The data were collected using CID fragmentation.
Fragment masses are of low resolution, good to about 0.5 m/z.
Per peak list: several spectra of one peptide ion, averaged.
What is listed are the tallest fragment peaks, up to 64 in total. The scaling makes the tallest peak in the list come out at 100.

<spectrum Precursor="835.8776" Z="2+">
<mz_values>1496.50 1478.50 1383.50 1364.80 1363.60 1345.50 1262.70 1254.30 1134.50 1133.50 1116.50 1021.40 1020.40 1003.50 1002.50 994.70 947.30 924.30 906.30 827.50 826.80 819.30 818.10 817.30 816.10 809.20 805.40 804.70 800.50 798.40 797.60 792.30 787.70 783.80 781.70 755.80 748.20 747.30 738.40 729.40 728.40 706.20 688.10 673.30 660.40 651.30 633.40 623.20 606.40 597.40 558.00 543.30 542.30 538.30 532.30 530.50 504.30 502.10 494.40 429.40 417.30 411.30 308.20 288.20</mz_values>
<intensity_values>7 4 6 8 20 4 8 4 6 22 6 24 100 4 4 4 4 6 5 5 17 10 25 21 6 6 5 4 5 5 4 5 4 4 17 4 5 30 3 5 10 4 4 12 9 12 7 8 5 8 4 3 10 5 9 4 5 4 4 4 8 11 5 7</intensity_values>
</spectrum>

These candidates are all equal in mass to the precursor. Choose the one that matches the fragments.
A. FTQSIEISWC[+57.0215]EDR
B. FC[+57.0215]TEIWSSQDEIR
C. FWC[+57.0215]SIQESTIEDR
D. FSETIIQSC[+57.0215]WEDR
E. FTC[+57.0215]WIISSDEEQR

Final answer: B, FC[+57.0215]TEIWSSQDEIR. Matched b and y ions by option: 4 for A, 16 for B, 4 for C, 3 for D and 3 for E.

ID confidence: almost certain, 99%
Fragment ions:
y2 288.20
b2 308.20
y3 417.30
y4 532.30
b4 538.30
b5-H2O 633.40
b5 651.30
y5 660.40
y11-H2O++ 673.30
y6 747.30
y6 13C 748.20
y7-NH3 817.30
precursor-H2O++ 826.80
b7-H2O 906.30
b7 924.30
y8-H2O 1002.50
y8 1020.40
y8 13C 1021.40
y9-NH3 1116.50
y9 1133.50
y9 13C 1134.50
y10 1262.70
y11-H2O 1345.50
y11 1363.60
b11 1383.50
b12-H2O 1478.50
b12 1496.50